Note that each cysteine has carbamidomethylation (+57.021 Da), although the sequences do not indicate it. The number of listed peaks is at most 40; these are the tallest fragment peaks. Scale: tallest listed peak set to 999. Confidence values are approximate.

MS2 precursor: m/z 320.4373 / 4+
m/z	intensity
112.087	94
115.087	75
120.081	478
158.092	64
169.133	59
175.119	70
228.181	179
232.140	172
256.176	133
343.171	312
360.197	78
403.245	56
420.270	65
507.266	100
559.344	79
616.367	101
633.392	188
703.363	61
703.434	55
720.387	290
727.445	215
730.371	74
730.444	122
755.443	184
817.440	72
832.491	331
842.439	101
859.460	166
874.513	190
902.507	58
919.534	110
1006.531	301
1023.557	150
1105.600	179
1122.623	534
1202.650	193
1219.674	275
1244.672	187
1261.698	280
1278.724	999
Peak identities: imm(R-NH3) 112.087; b2-NH3++ 120.081; y1-NH3 158.092; y1 175.119; a2 228.181; y2 232.140; b2 256.176; y3-NH3 343.171; y3 360.197; b3 403.245; y4 507.266; b4 559.344; b5 616.367; y6-NH3 703.363; y6 720.387; b6-NH3 755.443; y7-NH3 859.460; b7-NH3 902.507; b7 919.534; y8-NH3 1006.531; y8 1023.557; y9-NH3 1105.600; y9 1122.623; prec 1278.724
Proposed peptides: {"RVFRGRFQGR": "99%"}
Elemental formula: C56H91N23O12
Share of listed intensity explained: 67%
From protein: EKC/KEOPS complex subunit TP53RK (TP53RK, Q96S44)
Precursor neutral mass: 1277.720 Da
Order taken from the database: none

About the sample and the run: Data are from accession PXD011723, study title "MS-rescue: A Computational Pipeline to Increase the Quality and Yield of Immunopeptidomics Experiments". This one is from Homo sapiens. Conditions of this sample: strain: Jurkat; material: cells; health: T-cell acute lymphoblastic leukemia; treatment: lysis with Triton X-100; dose: 0.113% (w/v); detergent concentration: high relative to critical micelle concentration; extract: HLA class I immunoprecipitation (W6/32); fraction: pooled odd fractions. Which protease was used? None; the peptides were measured undigested. Note that the instrument was Orbitrap Fusion Lumos.